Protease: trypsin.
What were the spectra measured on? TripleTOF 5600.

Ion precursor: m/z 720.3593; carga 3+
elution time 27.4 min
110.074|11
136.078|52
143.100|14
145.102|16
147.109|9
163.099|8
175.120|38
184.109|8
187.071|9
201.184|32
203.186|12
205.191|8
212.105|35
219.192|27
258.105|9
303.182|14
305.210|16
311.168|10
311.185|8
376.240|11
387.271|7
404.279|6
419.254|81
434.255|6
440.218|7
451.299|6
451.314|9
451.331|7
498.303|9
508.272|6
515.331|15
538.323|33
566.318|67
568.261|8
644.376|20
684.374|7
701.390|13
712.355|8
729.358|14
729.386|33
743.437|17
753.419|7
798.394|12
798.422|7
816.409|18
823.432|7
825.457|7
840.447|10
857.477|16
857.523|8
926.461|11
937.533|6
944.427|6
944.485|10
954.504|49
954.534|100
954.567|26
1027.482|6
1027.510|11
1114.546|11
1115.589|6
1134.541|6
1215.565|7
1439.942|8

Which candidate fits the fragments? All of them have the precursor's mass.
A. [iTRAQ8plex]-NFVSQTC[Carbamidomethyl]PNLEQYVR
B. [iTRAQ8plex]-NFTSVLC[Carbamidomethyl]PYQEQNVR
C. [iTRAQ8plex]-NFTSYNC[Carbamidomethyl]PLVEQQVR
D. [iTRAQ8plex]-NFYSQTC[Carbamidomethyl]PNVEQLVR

[iTRAQ8plex]-NFYSQTC[Carbamidomethyl]PNVEQLVR, choice D.

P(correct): 99%
Fragment ions: y8 954.53, b1 419.25, b2 566.32, immonium Y 136.08, y1 175.12, b3 729.39, a2 538.32, y5 644.38, b4 816.41, y6 743.44, y7 857.48, intact tag 305.21, y4 515.33, a3 701.39, y9 1114.55, b5-18 926.46, b6-18 1027.51, b5 944.49, y7-17 840.45, internal-PNV 311.17, internal-EQ 258.11, y4-17 498.30, b3-17 712.36, y3 387.27, b4-18 798.42